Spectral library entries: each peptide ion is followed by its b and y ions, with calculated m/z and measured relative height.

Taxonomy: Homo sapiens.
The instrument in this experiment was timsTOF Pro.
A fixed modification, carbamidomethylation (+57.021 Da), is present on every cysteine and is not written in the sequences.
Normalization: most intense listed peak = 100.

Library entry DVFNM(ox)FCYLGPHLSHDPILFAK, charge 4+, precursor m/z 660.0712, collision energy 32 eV
215.10=92 b2, 218.15=63 y2, 344.72=55 y6^2+, 362.17=60 b3,
365.22=31 y3, 470.77=38 y8^2+, 476.21=32 b4, 478.30=69 y4,
591.39=68 y5, 623.25=40 b5, 639.35=29 y11^2+, 687.88=73 y12^2+,
688.44=68 y6, 716.39=75 y13^2+, 770.32=36 b6, 772.93=52 y14^2+,
803.47=16 y7, 854.46=59 y15^2+, 934.48=100 y16^2+, 940.53=45 y8,
975.42=68 b16^2+, 1008.01=46 y17^2+, 1027.56=63 y9, 1081.53=43 y18^2+,
1140.64=54 y10

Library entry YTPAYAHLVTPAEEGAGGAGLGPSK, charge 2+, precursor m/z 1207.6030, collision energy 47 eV
388.22=100 y4, 433.21=35 b4, 558.32=44 y6, 667.31=68 b6,
686.38=12 y8, 743.40=30 y9, 804.37=76 b7, 814.44=46 y10,
871.46=78 y11, 917.45=55 b8, 1016.52=42 b9, 1117.57=49 b10,
1200.59=83 y14, 1297.64=43 y15, 1398.69=12 y16, 1497.75=30 y17

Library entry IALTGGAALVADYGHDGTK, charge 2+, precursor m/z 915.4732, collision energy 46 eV
298.21=27 b3, 399.26=62 b4, 420.21=33 y4, 456.28=68 b5,
513.30=50 b6, 557.27=39 y5, 584.34=44 b7, 614.29=29 y6,
655.38=29 b8, 768.46=18 b9, 777.35=100 y7, 867.53=8 b10,
892.38=32 y8, 963.42=89 y9, 1053.59=33 b12, 1062.49=49 y10,
1175.57=49 y11, 1246.61=40 y12, 1317.64=41 y13, 1374.66=9 y14,
1431.69=26 y15, 1532.73=18 y16, 1645.82=8 y17

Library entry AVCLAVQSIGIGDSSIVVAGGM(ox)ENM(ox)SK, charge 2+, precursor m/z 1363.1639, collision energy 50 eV
444.23=100 b4, 515.26=40 b5, 614.33=37 b6, 742.39=34 b7,
956.38=19 y9, 1154.52=48 y11, 1354.63=74 y13, 1371.69=16 b14

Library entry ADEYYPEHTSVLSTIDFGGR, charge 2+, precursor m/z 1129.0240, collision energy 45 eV
316.11=75 b3, 436.23=69 y4, 479.18=57 b4, 551.26=100 y5,
642.24=26 b5, 664.34=53 y6, 739.29=63 b6, 765.39=83 y7,
852.42=53 y8, 1005.39=39 b8, 1064.57=15 y10, 1151.61=11 y11

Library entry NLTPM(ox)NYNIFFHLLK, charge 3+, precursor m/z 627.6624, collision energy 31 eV
228.13=73 b2, 260.20=24 y2, 329.18=45 b3, 373.28=85 y3,
510.34=90 y4, 573.27=89 b5, 597.84=56 y9^2+, 657.41=70 y5,
687.31=48 b6, 728.38=70 y11^2+, 754.85=62 b12^2+, 776.90=100 y12^2+,
804.48=24 y6, 811.40=49 b13^2+, 827.43=71 y13^2+, 850.38=51 b7,
917.56=47 y7, 964.42=81 b8, 1031.60=56 y8, 1194.67=38 y9,
1308.71=30 y10, 1455.75=33 y11

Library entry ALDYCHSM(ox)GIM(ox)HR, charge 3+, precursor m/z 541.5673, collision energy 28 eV
300.16=20 b3, 459.21=26 y3, 500.73=15 y8^2+, 580.74=32 y9^2+,
629.32=17 y5, 662.27=28 y10^2+, 719.79=100 y11^2+, 760.31=17 b6,
776.33=30 y12^2+, 776.35=4 y6, 847.34=15 b7, 863.39=14 y7,
1000.45=11 y8, 1160.48=7 y9

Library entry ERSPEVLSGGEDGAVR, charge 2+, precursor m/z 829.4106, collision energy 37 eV
286.15=100 b2, 402.25=61 y4, 599.28=67 b5, 698.35=63 b6,
847.39=83 y9, 898.46=94 b8, 1372.67=14 y14